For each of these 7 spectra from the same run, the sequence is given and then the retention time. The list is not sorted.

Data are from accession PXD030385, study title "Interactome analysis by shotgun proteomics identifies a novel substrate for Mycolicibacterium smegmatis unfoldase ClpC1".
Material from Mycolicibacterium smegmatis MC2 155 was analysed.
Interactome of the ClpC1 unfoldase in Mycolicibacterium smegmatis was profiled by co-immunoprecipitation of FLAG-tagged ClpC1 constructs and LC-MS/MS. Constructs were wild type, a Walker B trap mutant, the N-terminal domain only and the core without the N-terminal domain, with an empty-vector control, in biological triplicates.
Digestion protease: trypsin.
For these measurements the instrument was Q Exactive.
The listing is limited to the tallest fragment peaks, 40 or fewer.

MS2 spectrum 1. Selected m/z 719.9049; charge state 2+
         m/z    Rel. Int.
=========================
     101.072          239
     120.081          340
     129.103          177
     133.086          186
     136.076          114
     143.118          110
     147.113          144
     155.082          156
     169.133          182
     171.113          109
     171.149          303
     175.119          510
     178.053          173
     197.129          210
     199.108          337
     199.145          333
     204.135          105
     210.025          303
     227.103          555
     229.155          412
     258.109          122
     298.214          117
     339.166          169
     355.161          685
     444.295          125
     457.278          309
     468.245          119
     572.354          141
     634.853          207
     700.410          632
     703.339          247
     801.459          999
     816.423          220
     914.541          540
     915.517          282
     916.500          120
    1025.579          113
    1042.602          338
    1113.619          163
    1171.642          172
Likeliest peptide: VAPEQLTGAQAVVR, 99%
Assigned peaks:
y8: 801.46
internal-PEQ: 355.16
y7: 700.41
y9: 914.54
y1: 175.12
y10: 1042.60
imm. Q: 101.07
y12^2: 634.85
y11: 1171.64
y5: 572.35
y4: 444.30
internal-PEQL: 468.25
y10-NH3: 1025.58
a2: 143.12
b2: 171.11
tR = 57.5 min

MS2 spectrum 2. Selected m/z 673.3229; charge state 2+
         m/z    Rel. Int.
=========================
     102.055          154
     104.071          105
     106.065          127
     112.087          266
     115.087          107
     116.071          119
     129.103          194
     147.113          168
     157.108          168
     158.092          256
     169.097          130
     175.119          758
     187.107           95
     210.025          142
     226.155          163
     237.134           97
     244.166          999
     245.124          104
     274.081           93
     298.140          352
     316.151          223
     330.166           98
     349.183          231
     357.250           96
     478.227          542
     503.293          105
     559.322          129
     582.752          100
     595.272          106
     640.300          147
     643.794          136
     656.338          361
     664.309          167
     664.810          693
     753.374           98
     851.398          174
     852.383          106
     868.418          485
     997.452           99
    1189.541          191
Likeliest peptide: RPQEELDESSR, 99%
Assigned peaks:
y1: 175.12
parent-NH3^2: 664.81
y4: 478.23
b7: 868.42
imm. R-NH3: 112.09
y1-NH3: 158.09
y3: 349.18
y10: 1189.54
b7-NH3: 851.40
y1-H2O: 157.11
imm. E: 102.06
b5: 640.30
y10^2: 595.27
y2-NH3: 245.12
b8: 997.45
b2-NH3: 237.13
tR = 34.0 min

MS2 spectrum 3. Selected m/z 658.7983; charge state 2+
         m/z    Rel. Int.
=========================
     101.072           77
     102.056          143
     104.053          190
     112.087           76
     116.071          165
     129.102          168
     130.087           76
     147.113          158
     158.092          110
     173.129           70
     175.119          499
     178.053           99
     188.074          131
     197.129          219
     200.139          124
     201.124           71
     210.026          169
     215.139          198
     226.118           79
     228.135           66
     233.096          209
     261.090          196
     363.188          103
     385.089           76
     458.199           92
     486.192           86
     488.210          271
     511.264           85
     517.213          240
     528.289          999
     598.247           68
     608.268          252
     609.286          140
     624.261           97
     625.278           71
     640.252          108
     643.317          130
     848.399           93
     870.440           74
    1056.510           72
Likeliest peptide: MEADNIDPQQR, 99%
Assigned peaks:
y4: 528.29
y1: 175.12
a2: 233.10
b2: 261.09
imm. M: 104.05
imm. E: 102.06
y5: 643.32
internal-NI-CO: 200.14
y1-NH3: 158.09
y4-NH3: 511.26
internal-PQ: 226.12
imm. Q: 101.07
imm. R-NH3: 112.09
y7: 870.44
y9: 1056.51
internal-NI: 228.14
tR = 41.1 min

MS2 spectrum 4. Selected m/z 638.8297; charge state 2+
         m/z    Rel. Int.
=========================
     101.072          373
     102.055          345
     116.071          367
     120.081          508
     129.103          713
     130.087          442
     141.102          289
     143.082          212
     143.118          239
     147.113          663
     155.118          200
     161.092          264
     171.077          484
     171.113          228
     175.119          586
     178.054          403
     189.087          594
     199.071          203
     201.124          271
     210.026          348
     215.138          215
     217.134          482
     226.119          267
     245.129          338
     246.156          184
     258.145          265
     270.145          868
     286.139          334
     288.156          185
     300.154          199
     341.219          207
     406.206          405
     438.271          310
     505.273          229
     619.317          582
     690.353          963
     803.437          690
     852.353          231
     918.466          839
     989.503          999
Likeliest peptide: STVADLANVSGSR, 99%
Assigned peaks:
y10: 989.50
y7: 690.35
b3-H2O: 270.15
y9: 918.47
y8: 803.44
b2: 189.09
y1: 175.12
y6: 619.32
b2-H2O: 171.08
y4: 406.21
internal-VAD: 286.14
internal-TV: 201.12
a2: 161.09
internal-VA-CO: 143.12
y5: 505.27
internal-VA: 171.11
internal-ADL: 300.15
b3: 288.16
tR = 47.6 min

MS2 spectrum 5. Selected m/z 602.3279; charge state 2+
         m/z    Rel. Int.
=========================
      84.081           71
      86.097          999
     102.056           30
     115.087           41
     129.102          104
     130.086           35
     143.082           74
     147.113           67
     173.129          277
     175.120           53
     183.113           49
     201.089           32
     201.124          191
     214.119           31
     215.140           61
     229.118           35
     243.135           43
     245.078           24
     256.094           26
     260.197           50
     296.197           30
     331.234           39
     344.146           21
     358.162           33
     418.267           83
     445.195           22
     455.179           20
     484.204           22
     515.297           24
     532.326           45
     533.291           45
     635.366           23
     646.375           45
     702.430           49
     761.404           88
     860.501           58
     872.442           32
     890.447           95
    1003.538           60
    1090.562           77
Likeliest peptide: ISLEDLDSALK, 99%
Assigned peaks:
imm. L/I: 86.10
a2: 173.13
b2: 201.12
y1-H2O: 129.10
y8: 890.45
y7: 761.40
y4: 418.27
y10: 1090.56
imm. K-NH3: 84.08
y1: 147.11
internal-LE-CO: 215.14
y9: 1003.54
y2: 260.20
b2-H2O: 183.11
y6: 646.38
y5: 533.29
internal-LE: 243.14
y3: 331.23
y1-NH3: 130.09
internal-DL: 229.12
internal-LED: 358.16
y8-H2O: 872.44
b3-H2O: 296.20
imm. E: 102.06
internal-ED: 245.08
internal-SLED: 445.20
internal-DLD: 344.15
tR = 81.4 min

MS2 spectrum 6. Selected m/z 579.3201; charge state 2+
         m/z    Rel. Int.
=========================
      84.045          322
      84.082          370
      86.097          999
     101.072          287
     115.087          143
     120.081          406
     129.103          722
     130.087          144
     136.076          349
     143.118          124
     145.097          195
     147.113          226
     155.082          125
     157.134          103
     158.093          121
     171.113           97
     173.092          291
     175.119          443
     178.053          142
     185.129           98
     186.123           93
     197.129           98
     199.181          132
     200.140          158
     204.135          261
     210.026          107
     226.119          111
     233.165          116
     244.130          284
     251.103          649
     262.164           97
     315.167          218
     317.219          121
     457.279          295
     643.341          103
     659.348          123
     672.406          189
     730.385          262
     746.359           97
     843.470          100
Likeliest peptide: TAAAIAAGQLDR, 99%
Assigned peaks:
imm. L/I: 86.10
y1: 175.12
imm. Q-NH3: 84.05
b2: 173.09
imm. Q: 101.07
b3: 244.13
y7: 730.39
b4: 315.17
a2: 145.10
b2-H2O: 155.08
y6: 659.35
y1-NH3: 158.09
b3-H2O: 226.12
y8: 843.47
tR = 44.7 min

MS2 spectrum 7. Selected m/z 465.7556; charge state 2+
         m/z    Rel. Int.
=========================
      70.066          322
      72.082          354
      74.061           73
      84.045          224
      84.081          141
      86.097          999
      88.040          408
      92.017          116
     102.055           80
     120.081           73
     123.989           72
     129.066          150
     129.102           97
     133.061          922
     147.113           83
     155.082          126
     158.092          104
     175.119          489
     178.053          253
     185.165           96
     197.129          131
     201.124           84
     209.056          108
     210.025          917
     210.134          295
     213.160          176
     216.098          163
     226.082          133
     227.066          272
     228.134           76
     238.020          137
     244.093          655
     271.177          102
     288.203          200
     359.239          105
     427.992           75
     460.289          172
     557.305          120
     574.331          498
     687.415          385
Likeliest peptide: DQINTALR, 99%
Assigned peaks:
imm. L/I: 86.10
b2: 244.09
y5: 574.33
y1: 175.12
a1: 88.04
y6: 687.42
b2-NH3: 227.07
imm. Q-NH3: 84.05
y2: 288.20
y4: 460.29
a2: 216.10
b2-H2O: 226.08
y5-NH3: 557.31
y3: 359.24
y1-NH3: 158.09
y2-NH3: 271.18
internal-IN: 228.13
imm. T: 74.06
tR = 40.9 min